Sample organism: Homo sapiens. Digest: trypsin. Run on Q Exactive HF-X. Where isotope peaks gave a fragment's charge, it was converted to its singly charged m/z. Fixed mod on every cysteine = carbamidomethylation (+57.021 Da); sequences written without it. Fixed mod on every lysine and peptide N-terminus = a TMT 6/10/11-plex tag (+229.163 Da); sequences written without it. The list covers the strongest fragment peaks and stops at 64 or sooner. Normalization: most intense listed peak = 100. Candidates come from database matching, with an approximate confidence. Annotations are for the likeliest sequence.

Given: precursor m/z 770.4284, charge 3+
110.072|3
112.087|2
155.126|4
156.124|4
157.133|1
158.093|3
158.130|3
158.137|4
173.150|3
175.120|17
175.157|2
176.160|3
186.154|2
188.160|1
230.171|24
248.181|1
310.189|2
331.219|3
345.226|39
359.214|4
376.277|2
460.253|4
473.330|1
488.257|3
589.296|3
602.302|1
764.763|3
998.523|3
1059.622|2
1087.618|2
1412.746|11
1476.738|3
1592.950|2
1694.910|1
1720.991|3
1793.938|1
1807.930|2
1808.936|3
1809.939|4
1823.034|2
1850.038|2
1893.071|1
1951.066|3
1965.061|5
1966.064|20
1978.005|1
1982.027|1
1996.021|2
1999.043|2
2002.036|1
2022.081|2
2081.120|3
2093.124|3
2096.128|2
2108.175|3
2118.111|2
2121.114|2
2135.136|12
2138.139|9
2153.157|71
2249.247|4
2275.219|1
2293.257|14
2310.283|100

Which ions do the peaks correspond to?
immonium R-17 = 112.087; y1-17 = 158.093; y1 = 175.120; cleaved tag = 230.171; a1 = 331.219; y3 = 345.226; b1 = 359.214; y4 = 460.253; b2 = 488.257; y5 = 589.296; b3 = 602.302; a5 = 1059.622; b5 = 1087.618; b8 = 1720.991; b9 = 1850.038; y12 = 1951.066; b10 = 1965.061; b11 = 2022.081

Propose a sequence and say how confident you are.
EENKQFKEEDGLR 0.99

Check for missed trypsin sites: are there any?
Yes; the enzyme missed 2, after K4 and K7.

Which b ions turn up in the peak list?
b1, b2, b3, b5, b8, b9, b10 and b11.

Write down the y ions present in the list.
y1, y3, y4, y5 and y12.

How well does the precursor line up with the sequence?
Calc. m/z 770.4283, error +0.1 ppm.